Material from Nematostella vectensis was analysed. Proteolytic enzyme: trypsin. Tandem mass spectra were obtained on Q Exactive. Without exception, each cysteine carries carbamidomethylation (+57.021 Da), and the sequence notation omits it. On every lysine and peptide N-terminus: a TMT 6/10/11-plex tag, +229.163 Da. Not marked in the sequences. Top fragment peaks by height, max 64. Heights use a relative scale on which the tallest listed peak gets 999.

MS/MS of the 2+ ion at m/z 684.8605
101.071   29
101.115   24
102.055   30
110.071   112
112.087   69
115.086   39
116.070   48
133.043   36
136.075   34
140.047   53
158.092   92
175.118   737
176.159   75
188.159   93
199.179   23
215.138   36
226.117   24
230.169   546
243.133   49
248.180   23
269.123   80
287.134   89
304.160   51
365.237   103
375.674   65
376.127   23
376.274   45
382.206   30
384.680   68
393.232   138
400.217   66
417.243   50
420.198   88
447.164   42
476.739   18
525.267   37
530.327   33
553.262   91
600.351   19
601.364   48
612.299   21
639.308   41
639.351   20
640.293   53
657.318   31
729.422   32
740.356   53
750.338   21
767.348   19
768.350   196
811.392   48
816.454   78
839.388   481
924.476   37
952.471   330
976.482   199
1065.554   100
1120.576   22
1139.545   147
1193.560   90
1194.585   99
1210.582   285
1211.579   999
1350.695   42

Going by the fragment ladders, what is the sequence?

The neutral mass is 1367.706 Da for the 2+ precursor at m/z 684.8605.

y ions, from the C-terminus, starting at water plus a proton (19.018):
y1 175.118: +156.100 = R
y2 304.160: +129.042 = E
y3 417.243: +113.083 = L/I
y4 530.327: +113.084 = L/I
y5 601.364: +71.037 = A
y6 729.422: +128.058 = Q
y7 816.454: +87.032 = S
y8 976.482: +160.028 = C(+57.02)
Subtract the last y ion from the whole peptide (MH+): 392.23 = Y with the terminal +229.16

b series, read from the N-terminus, starting from a proton (1.007):
b1 393.232: +392.225 = Y with the terminal +229.16
b2 553.262: +160.030 = C(+57.02)
b3 640.293: +87.031 = S
b4 768.350: +128.057 = Q
b5 839.388: +71.038 = A
b6 952.471: +113.083 = L/I
b7 1065.554: +113.083 = L/I
The last b ion falls 285.15 short of MH+ minus water, which corresponds to perhaps E + R, or V + W (order unknown)

This spectrum was matched to YCSQALLER, which has a computed mass of 1367.707 Da. The steps do not tell L from I, so the letters chosen there are not shown by the ladders.

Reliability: 0.99
Interpreted peaks: {"175.12": "y1 +R", "304.16": "y2 +E", "417.24": "y3 +L", "530.33": "y4 +L", "601.36": "y5 +A", "729.42": "y6 +Q", "816.45": "y7 +S", "976.48": "y8 +C", "393.23": "b1 +Y", "553.26": "b2 +C", "640.29": "b3 +S", "768.35": "b4 +Q", "839.39": "b5 +A", "952.47": "b6 +L", "1065.55": "b7 +L", "158.09": "y1-NH3", "287.13": "y2-NH3", "400.22": "y3-NH3", "750.34": "b4-H2O", "365.24": "a1", "525.27": "a2", "612.30": "a3", "740.36": "a4", "811.39": "a5", "924.48": "a6", "215.14": "int LE-CO", "243.13": "int LE", "376.13": "int CSQ", "447.16": "int CSQA", "101.07": "Imm-Q", "102.06": "Imm-E", "112.09": "Imm-R-NH3", "133.04": "Imm-C(cam)", "136.08": "Imm-Y", "230.17": "tag ion"}